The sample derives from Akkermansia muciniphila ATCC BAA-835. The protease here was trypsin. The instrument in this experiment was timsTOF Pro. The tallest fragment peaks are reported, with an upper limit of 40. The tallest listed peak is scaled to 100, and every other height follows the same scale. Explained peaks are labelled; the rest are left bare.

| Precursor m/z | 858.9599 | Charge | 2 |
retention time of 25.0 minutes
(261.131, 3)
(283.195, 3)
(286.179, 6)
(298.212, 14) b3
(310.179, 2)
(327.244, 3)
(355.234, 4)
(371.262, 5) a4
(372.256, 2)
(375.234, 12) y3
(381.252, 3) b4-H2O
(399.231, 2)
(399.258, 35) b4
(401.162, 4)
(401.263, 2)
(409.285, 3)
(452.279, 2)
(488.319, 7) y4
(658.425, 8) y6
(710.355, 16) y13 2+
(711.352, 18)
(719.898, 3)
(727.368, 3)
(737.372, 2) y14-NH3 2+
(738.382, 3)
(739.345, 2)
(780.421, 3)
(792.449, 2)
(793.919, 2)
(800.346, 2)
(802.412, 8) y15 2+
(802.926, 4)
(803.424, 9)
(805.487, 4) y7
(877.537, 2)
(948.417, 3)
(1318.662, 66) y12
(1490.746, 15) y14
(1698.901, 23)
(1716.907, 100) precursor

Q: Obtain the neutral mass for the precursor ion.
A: 1715.905 Da, found by subtracting 1.00728 from the m/z and multiplying the difference by 2.

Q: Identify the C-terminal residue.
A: Arginine, written R.

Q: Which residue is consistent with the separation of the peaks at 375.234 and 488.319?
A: The residue mass of leucine or isoleucine (L/I) is 113.084, which matches the gap of 113.085.

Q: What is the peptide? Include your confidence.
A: ILATPDDDAFGLLSLR
How sure: secure, 99%
Could also be: n/a

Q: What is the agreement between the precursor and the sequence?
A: The calculated m/z equals 858.9620; accordingly, the error equals -2.4 ppm.